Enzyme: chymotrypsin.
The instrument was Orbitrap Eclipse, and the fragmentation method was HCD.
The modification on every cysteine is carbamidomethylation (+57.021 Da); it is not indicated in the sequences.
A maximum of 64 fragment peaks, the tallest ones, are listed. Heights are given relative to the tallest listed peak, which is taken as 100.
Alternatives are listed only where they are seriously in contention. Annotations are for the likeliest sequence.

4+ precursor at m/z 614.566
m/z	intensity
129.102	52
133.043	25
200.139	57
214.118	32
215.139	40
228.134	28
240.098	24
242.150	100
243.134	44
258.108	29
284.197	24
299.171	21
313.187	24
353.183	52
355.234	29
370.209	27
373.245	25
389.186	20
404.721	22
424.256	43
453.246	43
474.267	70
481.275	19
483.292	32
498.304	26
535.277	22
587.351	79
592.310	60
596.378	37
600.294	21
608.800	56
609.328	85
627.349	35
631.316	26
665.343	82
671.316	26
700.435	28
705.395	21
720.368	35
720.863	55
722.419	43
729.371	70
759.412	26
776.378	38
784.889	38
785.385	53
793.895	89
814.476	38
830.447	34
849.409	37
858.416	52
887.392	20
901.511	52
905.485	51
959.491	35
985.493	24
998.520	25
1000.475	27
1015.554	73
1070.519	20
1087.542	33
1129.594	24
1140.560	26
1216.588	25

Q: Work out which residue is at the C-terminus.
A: Asparagine [N].

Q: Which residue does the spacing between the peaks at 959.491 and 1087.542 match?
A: The gap comes to 128.051. The residue that fits is glutamine (Q), residue mass 128.059.

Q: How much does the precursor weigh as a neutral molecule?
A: 2454.235 Da, from (m/z − 1.00728) × 4.

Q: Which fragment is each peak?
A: {"int AK": 200.139, "int AAA": 214.118, "int LE-CO": 215.139, "int QL": 242.150, "int LE": 243.134, "y3-NH3": 258.108, "int IGQ": 299.171, "b4-H2O": 424.256, "b5-H2O": 481.275, "y10-H2O 2+": 535.277, "y11-NH3 2+": 600.294, "y11 2+": 608.800, "b6": 627.349, "y6": 631.316, "y12 2+": 665.343, "y13-H2O 2+": 720.368, "y13-NH3 2+": 720.863, "b7-H2O": 722.419, "y13 2+": 729.371, "y7": 759.412, "y14-H2O 2+": 784.889, "y14-NH3 2+": 785.385, "y14 2+": 793.895, "y8": 830.447, "y15-H2O 2+": 849.409, "y15 2+": 858.416, "y9": 959.491, "b9": 998.520, "y10-NH3": 1070.519, "y10": 1087.542, "y11": 1216.588}

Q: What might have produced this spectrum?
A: EAKIGQLEEQLEQEAKERAAAN, very high

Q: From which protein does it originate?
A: Myosin-10 (MYH10, P35580), residues 1820 to 1841.

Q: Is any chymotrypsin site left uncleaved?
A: Missed cleavage count: 2; located after L7 and L11.

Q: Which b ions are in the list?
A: b6 and b9.

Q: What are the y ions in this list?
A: y6, y7, y8, y9, y10, y11, y12, y13, y14 and y15.